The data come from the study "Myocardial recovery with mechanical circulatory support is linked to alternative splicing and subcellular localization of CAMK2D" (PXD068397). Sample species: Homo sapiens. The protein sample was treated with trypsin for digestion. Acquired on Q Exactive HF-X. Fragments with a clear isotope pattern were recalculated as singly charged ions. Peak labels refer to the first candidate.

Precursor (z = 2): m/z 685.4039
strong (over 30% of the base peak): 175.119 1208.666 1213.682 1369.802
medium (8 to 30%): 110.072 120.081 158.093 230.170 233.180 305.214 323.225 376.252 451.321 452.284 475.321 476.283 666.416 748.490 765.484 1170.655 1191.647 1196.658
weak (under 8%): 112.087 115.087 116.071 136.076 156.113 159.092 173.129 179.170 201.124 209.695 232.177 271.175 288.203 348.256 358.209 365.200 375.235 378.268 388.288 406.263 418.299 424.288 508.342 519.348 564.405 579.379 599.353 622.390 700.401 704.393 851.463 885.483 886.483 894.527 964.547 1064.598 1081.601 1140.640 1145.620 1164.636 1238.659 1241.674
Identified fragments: 175.12: y1 +R, 288.20: y2 +L, 375.24: y3 +S, 476.28: y4 +T, 704.39: y6 +VE, 851.46: y7 +F, 964.55: y8 +L, 406.26: b1 +[+304.2071]-T, 519.35: b2 +L, 666.42: b3 +F, 765.48: b4 +V, 894.53: b5 +E, 158.09: y1-NH3, 271.18: y2-NH3, 358.21: y3-NH3, 1064.60: b7-H2O, 378.27: a1, 1369.80: precursor, 112.09: imm(R-NH3), 120.08: imm(F), 305.21: cleaved tag
Peptide candidates:
  [+304.2071]-TLFVETSLR: high
Modifications: a TMTpro tag on the N-terminus; Molecular formula: C56[13C]7H105N13[15N]2O18; Calculated monoisotopic mass: 1368.7938 Da; Cleavages seen: 8 of 8; Protein: Lon protease homolog, mitochondrial (LONP1, P36776); Position in protein: 777-785; Organism: Homo sapiens; Observed mass: 1368.793 Da; Peptide ends: one end was not made by the enzyme; Order taken from the database: none